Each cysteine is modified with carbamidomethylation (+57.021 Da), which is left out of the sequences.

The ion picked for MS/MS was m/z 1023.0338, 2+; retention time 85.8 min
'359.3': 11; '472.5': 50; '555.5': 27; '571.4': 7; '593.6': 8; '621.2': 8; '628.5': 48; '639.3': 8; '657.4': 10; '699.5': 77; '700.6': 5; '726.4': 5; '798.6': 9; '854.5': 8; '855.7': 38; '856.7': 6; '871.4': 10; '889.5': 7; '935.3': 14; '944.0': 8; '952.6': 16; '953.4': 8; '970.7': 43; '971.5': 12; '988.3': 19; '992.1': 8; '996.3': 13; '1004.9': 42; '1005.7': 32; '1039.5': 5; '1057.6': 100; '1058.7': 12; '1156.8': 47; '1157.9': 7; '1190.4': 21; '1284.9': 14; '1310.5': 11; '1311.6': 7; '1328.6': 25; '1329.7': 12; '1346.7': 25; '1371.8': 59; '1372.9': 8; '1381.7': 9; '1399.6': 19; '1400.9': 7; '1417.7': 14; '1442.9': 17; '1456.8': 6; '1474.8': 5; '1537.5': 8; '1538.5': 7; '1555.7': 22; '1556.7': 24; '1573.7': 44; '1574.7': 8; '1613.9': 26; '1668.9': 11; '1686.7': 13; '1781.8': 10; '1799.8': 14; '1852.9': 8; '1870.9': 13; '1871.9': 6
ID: GTTTAGNASQVSDGVAGVLLAR
P(correct): 99%
Also possible: none
Modified residues: none
Elemental formula: C84H145N27O32
Theoretical neutral mass: 2044.0549 Da
Precursor mass error: -0.9 ppm
Matched intensity: 80%
Source protein: 3-ketoacyl-CoA thiolase, peroxisomal (POT1, P27796)
Taxon: Saccharomyces cerevisiae
Observed mass: 2044.053 Da
Residues whose order the peaks leave open: G1-T2, T3-A5, G6-N7
Explained peaks:
359.3,y3
472.5,y4
571.4,y5
628.5,y6
657.4,b8-NH3
699.5,y7
700.6,y7+i
798.6,y8
855.7,y9
856.7,y9+i
871.4,b10-H2O
889.5,b10
935.3,y20-H2O²⁺
944.0,y20²⁺
952.6,y10-H2O
953.4,y10-H2O+i
970.7,y10
988.3,b11
1039.5,y11-H2O
1057.6,y11
1058.7,y11+i
1156.8,y12
1157.9,y12+i
1190.4,b13
1284.9,y13
1328.6,b15-H2O
1346.7,b15
1371.8,y14
1372.9,y14+i
1399.6,b16-H2O
1417.7,b16
1442.9,y15
1456.8,b17-H2O
1474.8,b17
1555.7,b18-H2O
1556.7,b18-NH3 or y16
1573.7,b18
1574.7,b18+i
1613.9,y17
1668.9,b19-H2O
1686.7,b19
1799.8,b20
1852.9,b21-H2O
1870.9,b21
1871.9,b21+i

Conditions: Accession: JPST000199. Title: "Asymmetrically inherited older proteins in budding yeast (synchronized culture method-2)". Organism of origin: Saccharomyces cerevisiae. Digestion of the proteins employed trypsin. Measurements were performed with LTQ Orbitrap as the instrument. Fragment m/z values are accurate only to about 0.5.